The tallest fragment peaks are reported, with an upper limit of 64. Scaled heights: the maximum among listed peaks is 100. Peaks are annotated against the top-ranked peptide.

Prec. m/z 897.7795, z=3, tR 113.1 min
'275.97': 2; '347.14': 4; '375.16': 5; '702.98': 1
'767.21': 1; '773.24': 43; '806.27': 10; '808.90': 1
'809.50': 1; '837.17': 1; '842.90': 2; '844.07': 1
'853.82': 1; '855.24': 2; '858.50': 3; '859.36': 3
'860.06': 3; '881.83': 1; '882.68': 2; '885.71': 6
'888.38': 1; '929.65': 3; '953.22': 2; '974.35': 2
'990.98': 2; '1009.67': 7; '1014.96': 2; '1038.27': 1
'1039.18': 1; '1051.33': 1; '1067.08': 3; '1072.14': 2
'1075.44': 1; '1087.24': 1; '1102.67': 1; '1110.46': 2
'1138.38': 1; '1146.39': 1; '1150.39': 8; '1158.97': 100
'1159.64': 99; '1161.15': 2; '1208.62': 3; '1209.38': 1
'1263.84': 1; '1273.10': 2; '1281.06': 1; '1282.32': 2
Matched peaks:
347.14	a4
375.16	b4
773.24	y21+++
806.27	y22+++
855.24	y23+++
858.50	y7
859.36	y15++
1009.67	y18++
1067.08	y19++
1150.39	y21-H2O++ or y21-NH3++
1158.97	y21++
Sequences that fit:
- AGFVPSDSNVTPDATMQDILDLKEK (0.99)
PTMs: none; Formula: C116H187N29O42S; Calculated monoisotopic mass: 2690.3109 Da; From protein: IMP dehydrogenase (CPZ25_008460, A0A4P9C9K0); Position in protein: 101-125; Precursor neutral mass: 2690.317 Da

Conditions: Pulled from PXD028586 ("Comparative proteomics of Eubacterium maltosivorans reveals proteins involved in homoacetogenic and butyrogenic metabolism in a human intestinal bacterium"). Organism(s): Eubacterium maltosivorans. Eubacterium maltosivorans, a human intestinal acetogen, was grown on lactate plus acetate, on H2/CO2, or on glucose to find proteins involved in lactate use and in the Wood-Ljungdahl pathway. Cell proteomes from each growth condition (three biological replicates each) were compared. Cells harvested at late exponential phase; in-stage-tip preparation with DTT reduction, acrylamide alkylation, on-tip trypsin digestion on C18 membranes; nanoLC-MS/MS on an LTQ-Orbitrap XL. Recorded for this sample: material: cells; time: late exponential phase. Peptides were produced with trypsin as the protease. Spectra were acquired by CID fragmentation. Expect fragment mass errors of up to 0.5 m/z.